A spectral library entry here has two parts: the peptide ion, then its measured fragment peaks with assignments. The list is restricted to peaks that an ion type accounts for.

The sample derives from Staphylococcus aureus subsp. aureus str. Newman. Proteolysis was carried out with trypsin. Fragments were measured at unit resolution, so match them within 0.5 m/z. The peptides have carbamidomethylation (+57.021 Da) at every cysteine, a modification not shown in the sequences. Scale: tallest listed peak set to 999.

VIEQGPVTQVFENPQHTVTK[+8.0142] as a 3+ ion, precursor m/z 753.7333
466.7	23	y8^2
527.4	56	b5
578.5	53	y15^3
597.6	143	y16^3
604.9	21	y10^2
683.3	83	y18^3
769.1	176	y13^2
867.2	429	y15^2
895.7	703	y16^2
959.8	277	y17^2
1015.4	162	y18-H2O^2 or y18-NH3^2
1024.3	999	y18^2
Probability: 99%

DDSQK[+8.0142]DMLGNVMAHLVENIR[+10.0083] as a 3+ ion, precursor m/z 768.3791
231.2	15	b2
300.1	35	b3-H2O
318.2	24	b3
412.3	104	y3
428.1	31	b4-H2O
446.0	321	y7^2
541.4	174	y4
547.1	65	y9^2
556.9	72	b10^2
596.4	121	y10^2
606.3	202	b11^2
620.2	125	y16^3
640.5	607	y5
641.6	83	y5 13C
653.7	111	y11^2
682.1	353	y12^2
691.9	898	y18^3
738.7	274	y13^2
753.5	604	y6
776.1	121	b14^2
804.2	241	y14^2
832.6	370	b15^2
861.7	999	y15^2
890.6	516	y7
891.6	136	y7 13C
929.5	385	y16^2
946.9	162	b17^2
961.6	390	y8
962.7	104	y8 13C
1037.1	62	y18^2
1092.7	225	y9
1093.8	133	y9 13C
1112.7	106	b10
1113.7	42	b10 13C
1191.7	33	y10
1211.8	59	b11
1413.9	89	b13
1414.9	41	b13 13C
Probability: 99%